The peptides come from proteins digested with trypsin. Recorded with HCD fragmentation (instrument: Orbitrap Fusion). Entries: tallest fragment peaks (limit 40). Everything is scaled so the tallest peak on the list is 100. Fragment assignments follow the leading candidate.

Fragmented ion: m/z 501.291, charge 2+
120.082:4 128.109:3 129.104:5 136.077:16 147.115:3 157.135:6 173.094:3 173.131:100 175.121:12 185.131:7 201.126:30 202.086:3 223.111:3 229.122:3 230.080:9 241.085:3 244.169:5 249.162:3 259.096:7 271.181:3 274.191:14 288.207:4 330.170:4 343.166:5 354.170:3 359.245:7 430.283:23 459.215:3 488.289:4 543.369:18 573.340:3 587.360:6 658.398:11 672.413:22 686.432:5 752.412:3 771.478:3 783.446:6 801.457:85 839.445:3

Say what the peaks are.
175.121 y(1) +R, 288.207 y(2) +L, 359.245 y(3) +A, 430.283 y(4) +A, 543.369 y(5) +I, 672.413 y(6) +E, 801.457 y(7) +E, 201.126 b(2) +TV, 330.170 b(3) +E, 459.215 b(4) +E, 271.181 y(2)-NH3, 783.446 y(7)-H2O, 173.131 a(2), 157.135 internal IA-CO, 185.131 internal IA, 229.122 internal VE, 241.085 internal EE-H2O, 259.096 internal EE

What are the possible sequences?
* TVEEIAALR [high]
Probable second peptide in the scan: NDLAVVDVR/2 at m/z 500.78, with 230.080 b(2), 274.191 y(2), 343.166 b(3), 488.289 y(4), 587.360 y(5), 658.398 y(6), 771.478 y(7)